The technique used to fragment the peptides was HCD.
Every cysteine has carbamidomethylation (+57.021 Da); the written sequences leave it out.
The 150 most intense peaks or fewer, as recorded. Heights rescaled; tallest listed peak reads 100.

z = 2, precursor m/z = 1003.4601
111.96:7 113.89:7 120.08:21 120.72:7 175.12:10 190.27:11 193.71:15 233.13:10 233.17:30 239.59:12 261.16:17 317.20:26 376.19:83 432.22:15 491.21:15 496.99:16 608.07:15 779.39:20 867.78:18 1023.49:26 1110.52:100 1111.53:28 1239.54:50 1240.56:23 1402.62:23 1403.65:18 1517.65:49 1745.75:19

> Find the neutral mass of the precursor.
2004.906 Da, from (m/z − 1.00728) × 2.

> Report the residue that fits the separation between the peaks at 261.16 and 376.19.
Subtraction gives 115.03, which matches the residue mass of aspartate (D) (115.03).

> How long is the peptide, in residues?
The peptide is 17 residues long.

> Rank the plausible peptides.
1) LFDLDYESDEFTVDAAR - 99%

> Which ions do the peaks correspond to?
175.12 (y1); 317.20 (y3); 432.22 (y4); 1023.49 (y9); 1110.52 (y10); 1239.54 (y11); 1402.62 (y12); 1517.65 (y13); 1745.75 (y15); 261.16 (b2); 376.19 (b3); 233.17 (a2); 491.21 (int. FDLD); 120.08 (immonium F); 1111.53 (y10 isotope); 1240.56 (y11 isotope)